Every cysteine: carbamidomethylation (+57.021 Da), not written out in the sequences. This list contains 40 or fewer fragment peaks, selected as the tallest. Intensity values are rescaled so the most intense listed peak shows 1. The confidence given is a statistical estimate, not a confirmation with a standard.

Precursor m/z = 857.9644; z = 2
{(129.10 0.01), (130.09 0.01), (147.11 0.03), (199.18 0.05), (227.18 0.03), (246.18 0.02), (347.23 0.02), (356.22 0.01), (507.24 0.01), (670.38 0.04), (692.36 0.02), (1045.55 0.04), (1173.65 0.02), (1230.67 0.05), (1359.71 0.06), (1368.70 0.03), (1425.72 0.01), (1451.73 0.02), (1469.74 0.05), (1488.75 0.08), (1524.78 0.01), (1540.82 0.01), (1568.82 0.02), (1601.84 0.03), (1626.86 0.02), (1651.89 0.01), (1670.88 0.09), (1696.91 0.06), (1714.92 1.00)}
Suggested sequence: IIEEGPITVAPPETVK with a sodium ion in place of a proton (+21.982 Da) (unlocalised), high
Fragment annotation: prec (1714.92); y14 (1488.75); y13 (1359.71); a2 (199.18); b14 (1469.74); b10 (1045.55); y6 (670.38); y1 (147.11); b2 (227.18); y15 (1601.84); b13 (1368.70); b14-18 (1451.73); b15 (1568.82); y3 (347.23); y2 (246.18); y1-17 (130.09); a15 (1540.82); b3 (356.22); y1-18 (129.10); b4 (507.24)

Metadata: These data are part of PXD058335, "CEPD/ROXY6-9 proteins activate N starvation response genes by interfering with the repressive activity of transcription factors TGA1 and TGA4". The sample was prepared from Arabidopsis thaliana. Proximity labeling (TurboID) was used to identify proteins near the glutaredoxin-like protein ROXY9/CEPD in Arabidopsis roots, to understand how CEPDs activate nitrogen starvation response genes through TGA1/TGA4 transcription factors. Roots from UBQ10:HA2-TurboID-ROXY9 lines (cepd quadruple mutant background) and a UBQ10:HA2-TurboID control line, grown under full-nutrition or full-to-low nitrogen transfer regimes, were biotin-labeled in 4 independent experiments. The digesting enzyme was trypsin. Instrument used: Q Exactive HF. The software merged each recognised isotope cluster into one peak at charge 1.